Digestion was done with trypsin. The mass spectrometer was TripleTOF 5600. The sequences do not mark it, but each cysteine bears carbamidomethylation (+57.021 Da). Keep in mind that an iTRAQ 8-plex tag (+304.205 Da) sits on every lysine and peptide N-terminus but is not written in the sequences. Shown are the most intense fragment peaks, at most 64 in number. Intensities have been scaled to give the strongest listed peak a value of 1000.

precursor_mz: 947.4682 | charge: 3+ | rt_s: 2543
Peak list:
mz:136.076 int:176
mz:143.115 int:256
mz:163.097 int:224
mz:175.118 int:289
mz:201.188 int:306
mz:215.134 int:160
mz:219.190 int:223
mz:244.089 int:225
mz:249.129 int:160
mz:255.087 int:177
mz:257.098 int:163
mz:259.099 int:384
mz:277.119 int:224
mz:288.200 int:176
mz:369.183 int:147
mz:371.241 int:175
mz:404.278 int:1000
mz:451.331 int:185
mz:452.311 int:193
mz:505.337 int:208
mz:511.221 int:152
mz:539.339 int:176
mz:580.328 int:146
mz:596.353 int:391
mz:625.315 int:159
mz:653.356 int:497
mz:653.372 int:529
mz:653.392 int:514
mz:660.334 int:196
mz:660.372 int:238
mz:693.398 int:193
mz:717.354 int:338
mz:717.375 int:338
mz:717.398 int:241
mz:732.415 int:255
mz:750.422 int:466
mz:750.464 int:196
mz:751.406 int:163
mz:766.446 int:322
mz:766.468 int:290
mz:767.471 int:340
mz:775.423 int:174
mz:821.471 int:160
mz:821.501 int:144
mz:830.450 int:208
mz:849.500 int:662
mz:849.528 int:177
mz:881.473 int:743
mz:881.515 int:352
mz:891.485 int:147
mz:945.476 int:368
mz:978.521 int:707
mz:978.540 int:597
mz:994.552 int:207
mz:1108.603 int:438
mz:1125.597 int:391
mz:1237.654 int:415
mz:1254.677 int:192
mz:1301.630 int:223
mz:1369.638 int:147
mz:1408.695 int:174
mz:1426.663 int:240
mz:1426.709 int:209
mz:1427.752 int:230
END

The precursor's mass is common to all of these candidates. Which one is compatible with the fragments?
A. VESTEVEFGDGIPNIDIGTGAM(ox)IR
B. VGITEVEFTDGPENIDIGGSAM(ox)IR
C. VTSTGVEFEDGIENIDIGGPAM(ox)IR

C, which is VTSTGVEFEDGIENIDIGGPAM(ox)IR.

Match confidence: 0.99
Fragment matches: 175.118 is y1 | 288.200 is y2 | 660.334 is y6 | 717.375 is y7 | 830.450 is y8 | 945.476 is y9 | 1301.630 is y12 | 404.278 is b1 | 505.337 is b2 | 693.398 is b4 | 750.422 is b5 | 849.500 is b6 | 978.540 is b7 | 1125.597 is b8 | 1254.677 is b9 | 1369.638 is b10 | 1426.709 is b11 | 371.241 is y3-CH4SO | 596.353 is y6-CH4SO | 653.372 is y7-CH4SO | 766.446 is y8-CH4SO | 881.473 is y9-CH4SO | 994.552 is y10-CH4SO | 1108.603 is y11-CH4SO | 1237.654 is y12-CH4SO | 732.415 is b5-H2O | 1408.695 is b11-H2O | 821.501 is a6